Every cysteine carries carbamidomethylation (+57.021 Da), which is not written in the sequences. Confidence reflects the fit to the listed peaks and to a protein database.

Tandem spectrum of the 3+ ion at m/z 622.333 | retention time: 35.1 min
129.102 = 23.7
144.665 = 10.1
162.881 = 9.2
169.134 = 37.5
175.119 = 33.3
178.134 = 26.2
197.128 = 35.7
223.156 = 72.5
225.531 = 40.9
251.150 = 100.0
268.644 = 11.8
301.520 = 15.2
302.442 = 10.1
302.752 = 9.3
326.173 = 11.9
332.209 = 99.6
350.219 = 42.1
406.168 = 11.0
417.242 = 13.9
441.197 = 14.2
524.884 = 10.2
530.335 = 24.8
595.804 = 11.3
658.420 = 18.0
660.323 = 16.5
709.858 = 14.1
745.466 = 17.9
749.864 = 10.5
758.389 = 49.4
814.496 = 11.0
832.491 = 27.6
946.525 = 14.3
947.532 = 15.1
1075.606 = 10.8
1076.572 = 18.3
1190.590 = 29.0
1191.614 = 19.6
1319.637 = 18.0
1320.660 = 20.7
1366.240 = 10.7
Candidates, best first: {"HLVPVEDENSSKLLER": "99%"}
Elemental formula: C80H133N23O28
Matched intensity: 73%
Cleavages seen: 12 of 15
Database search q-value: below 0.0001
Organism: Streptomyces peucetius
Marked peaks:
129.102 = 23.7 "none"
144.665 = 10.1 "none"
162.881 = 9.2 "none"
169.134 = 37.5 "VP-CO internal"
175.119 = 33.3 "y1"
178.134 = 26.2 "none"
197.128 = 35.7 "VP internal"
223.156 = 72.5 "a2"
225.531 = 40.9 "none"
251.150 = 100.0 "b2"
268.644 = 11.8 "none"
301.520 = 15.2 "none"
302.442 = 10.1 "none"
302.752 = 9.3 "none"
326.173 = 11.9 "PVE internal"
332.209 = 99.6 "b3-H2O"
350.219 = 42.1 "b3"
406.168 = 11.0 "none"
417.242 = 13.9 "y3"
441.197 = 14.2 "PVED internal"
524.884 = 10.2 "none"
530.335 = 24.8 "y4"
595.804 = 11.3 "y10(2+)"
658.420 = 18.0 "y5"
660.323 = 16.5 "y11(2+)"
709.858 = 14.1 "y12(2+)"
745.466 = 17.9 "y6"
749.864 = 10.5 "y13-NH3(2+)"
758.389 = 49.4 "y13(2+)"
814.496 = 11.0 "none"
832.491 = 27.6 "y7"
946.525 = 14.3 "y8"
947.532 = 15.1 "y8 isotope"
1075.606 = 10.8 "none"
1076.572 = 18.3 "none"
1190.590 = 29.0 "y10"
1191.614 = 19.6 "none"
1319.637 = 18.0 "y11"
1320.660 = 20.7 "none"
1366.240 = 10.7 "none"

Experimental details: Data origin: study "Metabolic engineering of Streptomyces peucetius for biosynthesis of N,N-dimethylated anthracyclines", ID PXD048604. Source organism: Streptomyces peucetius subsp. caesius. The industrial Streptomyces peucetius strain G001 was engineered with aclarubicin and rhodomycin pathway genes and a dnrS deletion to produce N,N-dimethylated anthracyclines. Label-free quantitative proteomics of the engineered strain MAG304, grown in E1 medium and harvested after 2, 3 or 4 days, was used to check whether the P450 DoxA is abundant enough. enzyme=trypsin. Instrument and fragmentation method: Q Exactive HF, HCD.